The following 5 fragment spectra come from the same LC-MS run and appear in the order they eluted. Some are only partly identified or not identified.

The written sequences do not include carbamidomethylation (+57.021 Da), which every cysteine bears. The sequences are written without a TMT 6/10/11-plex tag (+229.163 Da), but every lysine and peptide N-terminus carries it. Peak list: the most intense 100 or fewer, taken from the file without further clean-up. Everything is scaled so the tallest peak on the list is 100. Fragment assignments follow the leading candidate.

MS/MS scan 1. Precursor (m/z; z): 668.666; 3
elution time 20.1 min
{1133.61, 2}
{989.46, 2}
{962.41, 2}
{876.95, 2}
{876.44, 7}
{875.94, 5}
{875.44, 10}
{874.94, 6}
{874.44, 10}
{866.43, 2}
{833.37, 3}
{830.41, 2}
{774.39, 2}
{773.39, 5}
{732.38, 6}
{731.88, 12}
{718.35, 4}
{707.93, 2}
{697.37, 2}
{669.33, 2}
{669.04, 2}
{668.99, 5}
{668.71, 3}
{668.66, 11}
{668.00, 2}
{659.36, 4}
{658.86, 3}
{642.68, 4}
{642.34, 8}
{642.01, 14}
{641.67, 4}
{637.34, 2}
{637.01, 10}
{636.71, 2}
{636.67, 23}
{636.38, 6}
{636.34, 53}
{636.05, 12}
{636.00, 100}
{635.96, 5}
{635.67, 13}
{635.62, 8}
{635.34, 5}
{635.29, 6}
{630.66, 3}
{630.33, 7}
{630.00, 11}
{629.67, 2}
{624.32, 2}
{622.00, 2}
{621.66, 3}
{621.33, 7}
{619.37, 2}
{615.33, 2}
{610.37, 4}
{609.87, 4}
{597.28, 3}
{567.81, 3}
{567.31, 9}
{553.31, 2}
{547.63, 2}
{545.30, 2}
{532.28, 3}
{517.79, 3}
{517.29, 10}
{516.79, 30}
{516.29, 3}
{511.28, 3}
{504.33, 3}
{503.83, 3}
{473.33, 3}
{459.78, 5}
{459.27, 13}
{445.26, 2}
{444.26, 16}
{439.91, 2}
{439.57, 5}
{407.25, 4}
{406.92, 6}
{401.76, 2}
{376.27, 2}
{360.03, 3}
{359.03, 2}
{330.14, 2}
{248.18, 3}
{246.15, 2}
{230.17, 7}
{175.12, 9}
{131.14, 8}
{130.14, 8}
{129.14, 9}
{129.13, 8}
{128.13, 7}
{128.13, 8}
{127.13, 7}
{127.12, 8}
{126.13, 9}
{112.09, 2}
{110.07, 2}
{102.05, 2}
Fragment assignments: 112.09: imm R-NH3, 126.13: reporter ion, 127.12: reporter ion, 127.13: reporter ion, 128.13: reporter ion, 128.13: reporter ion, 129.13: reporter ion, 129.14: reporter ion, 130.14: reporter ion, 131.14: reporter ion, 175.12: y1, 230.17: cleaved tag, 246.15: y2, 401.76: b3^2+, 444.26: y4, 445.26: y4 isotope, 459.27: b4^2+, 459.78: b4^2+ isotope, 516.79: b5^2+, 517.29: b5^2+ isotope, 517.79: b5^2+ 2nd isotope, 567.31: b6^2+, 567.81: b6^2+ isotope, 636.00: parent-H3PO4^3+, 636.34: parent-H3PO4^3+ isotope, 636.67: parent-H3PO4^3+ 2nd isotope, 637.01: parent-H3PO4^3+ 3rd isotope, 668.66: parent^3+, 668.99: parent^3+ isotope, 669.33: parent^3+ 2nd isotope, 697.37: b8^2+, 731.88: b9-H3PO4^2+, 732.38: b9-H3PO4^2+ isotope, 773.39: y7-H3PO4, 774.39: y7-H3PO4 isotope, 874.44: y8-H3PO4, 875.44: y8-H3PO4 isotope, 876.44: y8-H3PO4 2nd isotope, 989.46: y9-H3PO4, 1133.61: b6
Peptide: KNTDDTPYS[+79.9663]PTAR
ID confidence: 99%
Explained intensity: 65%; Bond coverage: 8 of 12; Taxon: Danio rerio; Measured neutral mass: 2002.976 Da

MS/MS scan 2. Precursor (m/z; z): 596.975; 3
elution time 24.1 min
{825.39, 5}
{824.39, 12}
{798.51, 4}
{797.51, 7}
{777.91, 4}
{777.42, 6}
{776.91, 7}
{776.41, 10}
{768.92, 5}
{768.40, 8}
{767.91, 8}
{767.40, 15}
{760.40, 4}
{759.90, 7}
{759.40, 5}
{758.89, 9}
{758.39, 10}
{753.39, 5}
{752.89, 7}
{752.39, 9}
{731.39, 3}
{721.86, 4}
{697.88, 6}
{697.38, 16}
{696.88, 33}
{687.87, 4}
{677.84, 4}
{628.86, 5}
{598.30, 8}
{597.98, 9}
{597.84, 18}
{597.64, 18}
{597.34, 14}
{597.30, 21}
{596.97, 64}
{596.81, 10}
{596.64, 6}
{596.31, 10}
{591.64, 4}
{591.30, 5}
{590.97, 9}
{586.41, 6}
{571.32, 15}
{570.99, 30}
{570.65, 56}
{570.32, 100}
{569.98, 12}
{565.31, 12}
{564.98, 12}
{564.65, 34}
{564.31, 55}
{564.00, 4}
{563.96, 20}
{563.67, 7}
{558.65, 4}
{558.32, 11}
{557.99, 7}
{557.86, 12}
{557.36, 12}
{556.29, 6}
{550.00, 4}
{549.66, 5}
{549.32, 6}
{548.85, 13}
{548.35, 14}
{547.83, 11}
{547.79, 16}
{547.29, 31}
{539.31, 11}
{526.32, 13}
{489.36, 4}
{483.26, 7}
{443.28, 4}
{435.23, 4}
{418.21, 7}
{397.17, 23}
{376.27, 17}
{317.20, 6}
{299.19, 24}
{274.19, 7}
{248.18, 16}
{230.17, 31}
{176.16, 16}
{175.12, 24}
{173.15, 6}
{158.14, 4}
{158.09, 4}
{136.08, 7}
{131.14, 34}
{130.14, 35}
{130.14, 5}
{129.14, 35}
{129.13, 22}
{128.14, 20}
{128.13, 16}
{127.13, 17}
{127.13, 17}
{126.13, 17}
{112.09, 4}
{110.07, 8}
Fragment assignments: 112.09: imm R-NH3, 126.13: reporter ion, 127.13: reporter ion, 127.13: reporter ion, 128.13: reporter ion, 128.14: reporter ion, 129.13: reporter ion, 129.14: reporter ion, 130.14: reporter ion, 130.14: reporter ion, 131.14: reporter ion, 136.08: imm Y, 158.09: y1-NH3, 175.12: y1, 230.17: cleaved tag, 397.17: b1, 418.21: y3-NH3, 435.23: y3, 483.26: b4^2+, 564.31: parent-H3PO4^3+, 564.65: parent-H3PO4^3+ isotope, 564.98: parent-H3PO4^3+ 2nd isotope, 590.97: parent-H2O^3+, 596.97: parent^3+, 628.86: b7-H3PO4^2+, 677.84: b7^2+, 687.87: y9-H2O^2+, 696.88: y9^2+, 697.38: y9^2+ isotope, 697.88: y9^2+ 2nd isotope, 824.39: y6, 825.39: y6 isotope
Peptide: S[+79.9663]PNKPEYPYR
ID confidence: 98%
Explained intensity: 42%; Bond coverage: 4 of 9; Taxon: Danio rerio; Measured neutral mass: 1787.903 Da

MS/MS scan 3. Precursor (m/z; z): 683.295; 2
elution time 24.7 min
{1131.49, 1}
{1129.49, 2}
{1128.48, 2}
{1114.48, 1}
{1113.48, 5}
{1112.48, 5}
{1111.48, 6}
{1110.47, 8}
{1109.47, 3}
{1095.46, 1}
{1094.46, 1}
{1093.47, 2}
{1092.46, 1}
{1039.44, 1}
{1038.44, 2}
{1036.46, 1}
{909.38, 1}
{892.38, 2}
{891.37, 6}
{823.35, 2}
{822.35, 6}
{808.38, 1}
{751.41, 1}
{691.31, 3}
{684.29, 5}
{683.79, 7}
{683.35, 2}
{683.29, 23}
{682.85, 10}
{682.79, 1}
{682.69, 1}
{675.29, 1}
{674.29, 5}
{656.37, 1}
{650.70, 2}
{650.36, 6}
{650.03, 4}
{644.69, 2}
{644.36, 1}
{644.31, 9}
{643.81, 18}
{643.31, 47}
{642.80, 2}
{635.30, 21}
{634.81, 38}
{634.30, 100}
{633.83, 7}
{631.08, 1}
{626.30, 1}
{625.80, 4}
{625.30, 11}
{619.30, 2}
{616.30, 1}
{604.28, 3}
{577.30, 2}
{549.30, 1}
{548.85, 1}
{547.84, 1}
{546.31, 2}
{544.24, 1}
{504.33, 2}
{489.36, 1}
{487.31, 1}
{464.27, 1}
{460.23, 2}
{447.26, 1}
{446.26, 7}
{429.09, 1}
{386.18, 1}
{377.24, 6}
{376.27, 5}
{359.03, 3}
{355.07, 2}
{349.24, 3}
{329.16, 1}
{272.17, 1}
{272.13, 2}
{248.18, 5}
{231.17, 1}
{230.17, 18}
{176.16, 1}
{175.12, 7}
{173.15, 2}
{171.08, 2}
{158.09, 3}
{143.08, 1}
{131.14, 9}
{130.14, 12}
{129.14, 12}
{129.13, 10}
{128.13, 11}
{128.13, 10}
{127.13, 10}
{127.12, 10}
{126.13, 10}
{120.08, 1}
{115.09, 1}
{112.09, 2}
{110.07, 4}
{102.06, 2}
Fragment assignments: 112.09: imm R-NH3, 120.08: imm F, 126.13: reporter ion, 127.12: reporter ion, 127.13: reporter ion, 128.13: reporter ion, 128.13: reporter ion, 129.13: reporter ion, 129.14: reporter ion, 130.14: reporter ion, 131.14: reporter ion, 158.09: y1-NH3, 175.12: y1, 230.17: cleaved tag, 231.17: cleaved tag isotope, 272.13: y3-NH3, 329.16: y4-NH3, 349.24: a1, 377.24: b1, 386.18: y5-NH3, 446.26: b2-H3PO4, 447.26: b2-H3PO4 isotope, 460.23: y6, 544.24: b2, 577.30: b3-H3PO4, 604.28: y8, 634.30: parent-H3PO4^2+, 634.81: parent-H3PO4^2+ isotope, 635.30: parent-H3PO4^2+ 2nd isotope, 674.29: parent-H2O^2+, 683.29: parent^2+, 683.79: parent^2+ isotope, 684.29: parent^2+ 2nd isotope, 691.31: y9, 808.38: b6-H3PO4, 822.35: y10, 823.35: y10 isotope, 891.37: y11-H3PO4, 892.38: y11-H3PO4 isotope, 1036.46: b10-H3PO4
Peptide: FS[+79.9663]MSGSGGGGGR
ID confidence: 99%
Explained intensity: 63%; Bond coverage: 6 of 11; Taxon: Danio rerio; Measured neutral mass: 1364.575 Da

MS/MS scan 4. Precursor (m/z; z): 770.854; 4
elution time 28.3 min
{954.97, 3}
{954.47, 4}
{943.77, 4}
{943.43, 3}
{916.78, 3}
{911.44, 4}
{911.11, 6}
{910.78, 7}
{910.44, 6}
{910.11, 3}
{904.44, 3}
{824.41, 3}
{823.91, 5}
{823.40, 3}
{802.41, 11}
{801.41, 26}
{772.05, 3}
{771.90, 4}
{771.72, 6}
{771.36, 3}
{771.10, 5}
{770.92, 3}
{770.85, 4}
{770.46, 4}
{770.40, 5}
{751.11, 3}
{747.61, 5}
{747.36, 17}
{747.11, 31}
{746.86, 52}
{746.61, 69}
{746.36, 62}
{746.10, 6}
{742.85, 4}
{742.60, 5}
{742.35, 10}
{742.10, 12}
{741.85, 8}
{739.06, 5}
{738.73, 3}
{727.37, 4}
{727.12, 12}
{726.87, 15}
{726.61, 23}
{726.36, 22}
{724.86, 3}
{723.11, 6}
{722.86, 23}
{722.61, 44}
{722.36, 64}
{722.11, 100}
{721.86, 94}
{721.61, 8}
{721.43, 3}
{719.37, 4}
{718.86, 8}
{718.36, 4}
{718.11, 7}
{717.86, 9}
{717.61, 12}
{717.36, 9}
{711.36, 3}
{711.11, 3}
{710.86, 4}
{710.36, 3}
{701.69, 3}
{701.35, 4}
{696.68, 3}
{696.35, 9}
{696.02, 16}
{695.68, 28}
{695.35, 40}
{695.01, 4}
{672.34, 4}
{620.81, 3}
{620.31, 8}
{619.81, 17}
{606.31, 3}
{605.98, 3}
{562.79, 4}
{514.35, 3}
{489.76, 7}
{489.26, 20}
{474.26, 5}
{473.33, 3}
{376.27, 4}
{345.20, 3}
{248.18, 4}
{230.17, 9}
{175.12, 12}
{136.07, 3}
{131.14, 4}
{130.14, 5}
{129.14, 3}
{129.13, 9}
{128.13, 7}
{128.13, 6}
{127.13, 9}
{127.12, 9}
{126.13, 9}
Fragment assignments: 126.13: reporter ion, 127.12: reporter ion, 127.13: reporter ion, 128.13: reporter ion, 128.13: reporter ion, 129.13: reporter ion, 129.14: reporter ion, 130.14: reporter ion, 131.14: reporter ion, 175.12: y1, 230.17: cleaved tag, 345.20: b1, 474.26: y4, 489.26: b4^2+, 489.76: b4^2+ isotope, 562.79: b5^2+, 619.81: b6^2+, 620.31: b6^2+ isotope, 620.81: b6^2+ 2nd isotope, 746.36: parent-H3PO4^4+, 746.61: parent-H3PO4^4+ isotope, 746.86: parent-H3PO4^4+ 2nd isotope, 747.11: parent-H3PO4^4+ 3rd isotope, 770.85: parent^4+, 771.10: parent^4+ isotope, 771.36: parent^4+ 2nd isotope, 801.41: y7, 802.41: y7 isotope
Peptide: DCKDFNPT[+79.9663]PGSRQAS[+79.9663]PTEAVER
ID confidence: 80%
Competing matches: DCKDFNPTPGS[+79.9663]RQAS[+79.9663]PTEAVER, probability 20%
Taxon: Danio rerio; Measured neutral mass: 3079.387 Da

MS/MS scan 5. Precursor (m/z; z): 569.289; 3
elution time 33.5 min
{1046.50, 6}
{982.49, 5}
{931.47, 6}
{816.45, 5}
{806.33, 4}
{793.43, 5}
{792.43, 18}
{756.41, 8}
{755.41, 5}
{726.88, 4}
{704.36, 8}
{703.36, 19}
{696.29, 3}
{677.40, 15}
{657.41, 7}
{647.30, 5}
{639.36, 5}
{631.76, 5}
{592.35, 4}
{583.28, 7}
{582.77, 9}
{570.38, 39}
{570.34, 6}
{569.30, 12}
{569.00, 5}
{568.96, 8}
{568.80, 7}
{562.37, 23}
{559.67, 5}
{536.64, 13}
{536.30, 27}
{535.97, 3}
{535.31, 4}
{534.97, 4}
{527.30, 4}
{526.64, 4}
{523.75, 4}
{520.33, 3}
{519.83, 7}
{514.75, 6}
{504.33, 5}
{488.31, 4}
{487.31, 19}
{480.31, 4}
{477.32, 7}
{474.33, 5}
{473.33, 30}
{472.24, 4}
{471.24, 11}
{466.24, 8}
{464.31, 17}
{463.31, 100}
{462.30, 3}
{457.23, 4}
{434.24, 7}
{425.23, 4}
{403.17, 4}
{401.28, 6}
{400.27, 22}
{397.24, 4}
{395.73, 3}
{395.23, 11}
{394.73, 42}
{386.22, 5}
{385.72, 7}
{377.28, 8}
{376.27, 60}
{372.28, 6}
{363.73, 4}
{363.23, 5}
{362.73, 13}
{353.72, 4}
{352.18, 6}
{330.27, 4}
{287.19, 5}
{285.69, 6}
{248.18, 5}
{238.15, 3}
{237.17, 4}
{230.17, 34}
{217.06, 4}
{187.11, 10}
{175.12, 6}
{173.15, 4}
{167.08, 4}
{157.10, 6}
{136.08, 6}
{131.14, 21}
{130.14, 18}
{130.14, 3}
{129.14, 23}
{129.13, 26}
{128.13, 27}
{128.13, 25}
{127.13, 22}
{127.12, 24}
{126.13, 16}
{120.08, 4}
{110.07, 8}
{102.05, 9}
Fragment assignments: 126.13: reporter ion, 127.12: reporter ion, 127.13: reporter ion, 128.13: reporter ion, 128.13: reporter ion, 129.13: reporter ion, 129.14: reporter ion, 130.14: reporter ion, 130.14: reporter ion, 131.14: reporter ion, 230.17: cleaved tag, 287.19: b1, 372.28: a2, 376.27: y1, 377.28: y1 isotope, 400.27: b2, 401.28: b2 isotope, 463.31: y2, 464.31: y2 isotope, 487.31: b3, 488.31: b3 isotope, 562.37: y3, 570.34: b4-CH4SO, 677.40: y4, 703.36: b5-H3PO4, 704.36: b5-H3PO4 isotope, 792.43: y5, 793.43: y5 isotope, 816.45: b6-H3PO4, 931.47: b7-H3PO4, 1046.50: b8-H3PO4
Peptide: GISM[+15.9949]S[+79.9663]LDDVSK
ID confidence: 98%
Explained intensity: 54%; Bond coverage: 8 of 10; Taxon: Danio rerio; Measured neutral mass: 1704.845 Da

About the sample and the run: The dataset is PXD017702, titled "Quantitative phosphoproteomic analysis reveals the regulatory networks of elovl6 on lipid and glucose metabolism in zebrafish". Source species: Danio rerio. The study asks how loss of the fatty acid elongase elovl6 rewires lipid and glucose metabolism in zebrafish liver. Livers of wild-type and elovl6 knockout fish (three fish pooled per sample, three samples per genotype) were analysed by transcriptomics, TMT proteomics and TMT phosphoproteomics. These runs are high-pH fractions of one TMT-labelled, phosphopeptide-enriched pool holding both genotypes. Recorded for this sample: material: liver; extract: IMAC phosphopeptide enrichment; tmt mix: wild type and elovl6 knockout livers. For digestion, trypsin was used. Recorded with HCD fragmentation (instrument: Q Exactive Plus).